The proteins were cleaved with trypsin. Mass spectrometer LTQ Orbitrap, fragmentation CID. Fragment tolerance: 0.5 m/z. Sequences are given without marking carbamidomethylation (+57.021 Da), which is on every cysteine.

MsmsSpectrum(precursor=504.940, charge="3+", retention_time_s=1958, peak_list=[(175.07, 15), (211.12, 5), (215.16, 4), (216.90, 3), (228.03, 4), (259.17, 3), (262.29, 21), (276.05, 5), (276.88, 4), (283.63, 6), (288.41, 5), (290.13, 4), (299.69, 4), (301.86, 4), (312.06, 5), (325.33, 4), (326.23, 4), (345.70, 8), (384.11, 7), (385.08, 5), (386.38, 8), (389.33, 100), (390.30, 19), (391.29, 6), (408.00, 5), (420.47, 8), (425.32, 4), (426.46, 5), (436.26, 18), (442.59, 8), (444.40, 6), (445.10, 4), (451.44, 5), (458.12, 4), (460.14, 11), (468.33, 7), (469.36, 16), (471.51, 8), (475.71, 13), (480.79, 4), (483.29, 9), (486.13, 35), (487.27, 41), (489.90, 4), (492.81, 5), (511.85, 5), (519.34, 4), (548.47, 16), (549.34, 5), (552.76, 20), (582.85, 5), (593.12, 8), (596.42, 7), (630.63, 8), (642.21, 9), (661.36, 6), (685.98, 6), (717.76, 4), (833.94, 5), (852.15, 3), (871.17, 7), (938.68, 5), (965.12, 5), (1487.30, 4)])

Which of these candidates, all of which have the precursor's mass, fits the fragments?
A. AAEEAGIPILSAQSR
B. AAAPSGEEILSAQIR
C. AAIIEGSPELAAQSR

Choice A (AAEEAGIPILSAQSR). Matched b and y ion counts: 12 for A, 4 for B and 7 for C.

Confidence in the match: confident, 99%
Marked peaks: y1 175.07, y2 262.29, y6 661.36, y8(2+) 436.26, y9(2+) 492.81, y13(2+) 685.98, b7 642.21, b10(2+) 483.29, y5 or y11-NH3(2+) 548.47